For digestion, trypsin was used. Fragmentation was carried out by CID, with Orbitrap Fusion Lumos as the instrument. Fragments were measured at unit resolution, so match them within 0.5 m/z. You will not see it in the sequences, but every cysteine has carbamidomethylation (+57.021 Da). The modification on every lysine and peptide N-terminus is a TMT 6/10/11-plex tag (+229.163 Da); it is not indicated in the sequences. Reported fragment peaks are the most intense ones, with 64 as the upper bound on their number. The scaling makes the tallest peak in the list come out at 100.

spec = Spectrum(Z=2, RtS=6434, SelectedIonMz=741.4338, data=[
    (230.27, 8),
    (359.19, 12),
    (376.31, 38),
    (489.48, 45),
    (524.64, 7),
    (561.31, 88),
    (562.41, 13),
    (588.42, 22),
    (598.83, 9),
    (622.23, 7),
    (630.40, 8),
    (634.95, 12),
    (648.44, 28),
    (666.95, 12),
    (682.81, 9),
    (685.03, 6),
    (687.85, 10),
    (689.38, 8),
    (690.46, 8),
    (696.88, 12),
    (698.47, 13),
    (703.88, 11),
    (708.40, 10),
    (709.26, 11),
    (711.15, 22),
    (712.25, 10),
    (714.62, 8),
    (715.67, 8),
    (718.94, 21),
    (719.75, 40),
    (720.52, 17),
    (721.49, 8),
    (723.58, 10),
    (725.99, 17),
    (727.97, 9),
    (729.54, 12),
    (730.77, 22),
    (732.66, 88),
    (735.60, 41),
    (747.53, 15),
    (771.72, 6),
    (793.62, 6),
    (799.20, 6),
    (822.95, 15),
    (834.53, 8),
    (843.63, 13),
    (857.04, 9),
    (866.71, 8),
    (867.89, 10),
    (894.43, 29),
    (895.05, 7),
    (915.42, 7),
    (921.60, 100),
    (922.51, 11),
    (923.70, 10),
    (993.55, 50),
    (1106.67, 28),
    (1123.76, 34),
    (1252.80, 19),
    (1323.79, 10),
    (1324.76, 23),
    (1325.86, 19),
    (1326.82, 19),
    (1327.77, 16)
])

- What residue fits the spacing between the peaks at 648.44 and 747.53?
  Observed difference: 99.09. Matching residue: valine (V). Residue mass: 99.07.

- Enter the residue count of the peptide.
  Its length is 9 residues.

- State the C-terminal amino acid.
  That is lysine (K).

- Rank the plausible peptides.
  ESDSVFVLK (confidence 0.99)

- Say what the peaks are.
  b1 359.19, y1 376.31, y2 489.48, b3 561.31, b3 iso1 562.41, y3 588.42, b4-H2O 630.40, b4 648.44, b5-H2O 729.54, prec-H2O^2 732.66, y4 735.60, b5 747.53, y5 834.53, b6 894.43, y6 921.60, y6 iso1 922.51, b7 993.55, b8 1106.67, y8 1123.76